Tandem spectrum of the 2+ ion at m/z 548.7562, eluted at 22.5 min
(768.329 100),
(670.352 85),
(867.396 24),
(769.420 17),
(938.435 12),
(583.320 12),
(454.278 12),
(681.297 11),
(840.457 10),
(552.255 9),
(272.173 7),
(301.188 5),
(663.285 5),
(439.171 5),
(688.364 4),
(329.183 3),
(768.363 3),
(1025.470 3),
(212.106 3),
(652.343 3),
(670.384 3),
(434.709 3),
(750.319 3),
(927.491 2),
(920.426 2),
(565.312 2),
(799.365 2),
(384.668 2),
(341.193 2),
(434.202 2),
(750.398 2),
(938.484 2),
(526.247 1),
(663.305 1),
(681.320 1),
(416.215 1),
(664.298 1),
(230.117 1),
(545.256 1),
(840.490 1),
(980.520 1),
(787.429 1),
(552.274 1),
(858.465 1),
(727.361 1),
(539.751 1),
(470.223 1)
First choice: ASAVSELS[+79.9663]PR - confident
Calculated monoisotopic mass: 1095.4962 Da | Backbone bonds with an ion: 8 of 9 | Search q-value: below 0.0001 | Protein: Thyroid hormone receptor-associated protein 3 (THRAP3, Q9Y2W1) | Location: 236-245 | Taxon: Homo sapiens
Fragment ions:
* 272.173 = y2
* 439.171 = y3
* 552.255 = y4
* 681.297 = y5
* 768.329 = y6
* 384.668 = y6++
* 867.396 = y7
* 434.202 = y7++
* 938.435 = y8
* 1025.470 = y9
* 230.117 = b3
* 329.183 = b4
* 416.215 = b5
* 545.256 = b6
* 341.193 = y3-H3PO4
* 454.278 = y4-H3PO4
* 583.320 = y5-H3PO4
* 663.285 = y5-H2O
* 670.352 = y6-H3PO4
* 750.319 = y6-H2O
* 769.420 = y7-H3PO4
* 840.457 = y8-H3PO4
* 920.426 = y8-H2O
* 927.491 = y9-H3PO4
* 212.106 = b3-H2O
* 727.361 = b8-H3PO4
* 301.188 = a4
* 539.751 = p-H2O++

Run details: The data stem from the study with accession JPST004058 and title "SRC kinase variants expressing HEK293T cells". The material is from Homo sapiens. Recorded for this sample: strain: HEK293T; material: cell lysate; extract: TiO2 phosphopeptide enrichment; genotype: GFP only (control). Proteolytic enzyme: trypsin.